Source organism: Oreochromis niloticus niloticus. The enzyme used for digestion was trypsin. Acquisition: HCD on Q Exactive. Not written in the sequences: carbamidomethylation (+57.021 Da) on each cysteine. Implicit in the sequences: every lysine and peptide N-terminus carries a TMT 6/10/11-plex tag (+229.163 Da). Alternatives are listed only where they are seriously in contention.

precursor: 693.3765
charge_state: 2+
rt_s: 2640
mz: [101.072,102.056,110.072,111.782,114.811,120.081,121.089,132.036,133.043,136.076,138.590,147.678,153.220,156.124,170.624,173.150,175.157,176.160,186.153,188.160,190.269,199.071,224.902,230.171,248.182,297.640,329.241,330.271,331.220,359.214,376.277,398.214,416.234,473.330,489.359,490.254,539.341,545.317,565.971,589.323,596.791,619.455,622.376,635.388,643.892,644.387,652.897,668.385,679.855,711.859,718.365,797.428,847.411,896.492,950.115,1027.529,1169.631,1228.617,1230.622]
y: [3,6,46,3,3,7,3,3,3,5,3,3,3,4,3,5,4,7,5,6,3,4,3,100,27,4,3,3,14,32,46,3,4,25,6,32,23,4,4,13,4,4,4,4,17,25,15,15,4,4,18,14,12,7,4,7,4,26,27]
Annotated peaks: whole tag = 230.171; y1 = 376.277; b1 = 359.214; b2 = 490.254; y2 = 539.341; b4 = 718.365; y3 = 668.385; a1 = 331.220; y4 = 797.428; b3 = 589.323; b5 = 847.411; y5 = 896.492; y6 = 1027.529; Imm-E = 102.056; Imm-Y = 136.076
Likeliest peptide: EMVEEYK (confidence 0.99)
Mass error: +5.1 ppm | Explained intensity: 50% | Backbone bonds with an ion: 6 of 6 | Taxon: Oreochromis niloticus | Neutral mass: 1384.738 Da